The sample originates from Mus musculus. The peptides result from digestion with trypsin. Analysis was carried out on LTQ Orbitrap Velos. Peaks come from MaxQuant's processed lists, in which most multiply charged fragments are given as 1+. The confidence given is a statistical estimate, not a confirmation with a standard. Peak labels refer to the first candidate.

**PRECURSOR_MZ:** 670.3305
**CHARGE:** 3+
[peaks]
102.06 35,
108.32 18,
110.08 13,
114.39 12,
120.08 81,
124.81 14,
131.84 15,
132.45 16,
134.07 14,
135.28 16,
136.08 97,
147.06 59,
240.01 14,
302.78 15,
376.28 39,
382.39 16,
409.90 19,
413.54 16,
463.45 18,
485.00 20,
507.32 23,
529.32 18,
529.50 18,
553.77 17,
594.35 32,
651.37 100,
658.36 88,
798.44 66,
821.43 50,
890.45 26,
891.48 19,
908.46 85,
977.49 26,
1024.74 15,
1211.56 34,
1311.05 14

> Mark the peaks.
E immonium = 102.06, F immonium = 120.08, Y immonium = 136.08, y1 = 376.28, y2 = 507.32, b3 = 529.32, y3 = 594.35, y4 = 651.37, b4 = 658.36, y5 = 798.44, b5 = 821.43, b6-H2O = 890.45, b6 = 908.46, b8 = 1211.56

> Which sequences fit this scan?
[+229.1629]-AVEEYSC[+71.0371]EFGSMK[+229.1629], 99%

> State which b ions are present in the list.
b3, b4, b5, b6 and b8.